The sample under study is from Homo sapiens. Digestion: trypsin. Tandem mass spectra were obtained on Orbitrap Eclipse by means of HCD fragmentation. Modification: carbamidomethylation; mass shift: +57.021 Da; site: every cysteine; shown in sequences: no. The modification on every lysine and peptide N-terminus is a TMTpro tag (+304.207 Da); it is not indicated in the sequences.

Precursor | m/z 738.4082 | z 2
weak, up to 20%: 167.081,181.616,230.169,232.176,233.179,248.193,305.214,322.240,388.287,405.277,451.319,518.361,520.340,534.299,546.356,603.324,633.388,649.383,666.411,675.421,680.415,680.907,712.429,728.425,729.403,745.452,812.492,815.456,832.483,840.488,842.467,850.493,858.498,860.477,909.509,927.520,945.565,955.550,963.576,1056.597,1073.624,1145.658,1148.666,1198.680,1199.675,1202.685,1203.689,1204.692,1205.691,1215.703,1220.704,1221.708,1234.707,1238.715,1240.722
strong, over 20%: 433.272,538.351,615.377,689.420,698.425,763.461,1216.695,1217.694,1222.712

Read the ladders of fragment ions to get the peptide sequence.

Neutral mass 1474.802 Da (precursor m/z 738.4082, 2+).

y series read C-terminus first; origin at water plus a proton (19.018):
y1 451.319: +432.301 = K(+304.21)
y2 538.351: +87.032 = S
y3 666.411: +128.060 = Q
y4 763.461: +97.050 = P
Delta mass, final y ion to intact peptide (MH+): 712.35 = a stretch of undetermined residues

b ladder as read from the N-terminus, with a proton (1.007) as the base:
b1 433.272: +432.265 = Q with the terminal +304.21
b2 546.356: +113.084 = L/I

Joining the ladders at b 546.356 and y 763.461: 167.00 = S(+79.97)

The peptide comes out as QLS[Phospho]PQSK, calculated mass 1474.804 Da. The mass differences alone cannot distinguish L from I.

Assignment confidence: very high
Explained peaks: 305.214 (intact tag), 405.277 (a(1)), 433.272 (b(1)), 451.319 (y(1)), 518.361 (a(2)), 520.340 (y(2)-H2O), 538.351 (y(2)), 546.356 (b(2)), 615.377 (b(3)-H3PO4), 649.383 (y(3)-NH3), 666.411 (y(3)), 689.420 (prec-H3PO4^2), 712.429 (b(4)-H3PO4), 729.403 (prec-H2O^2), 745.452 (y(4)-H2O), 763.461 (y(4)), 832.483 (y(5)-H3PO4), 840.488 (b(5)-H3PO4), 927.520 (b(6)-H3PO4), 945.565 (y(6)-H3PO4)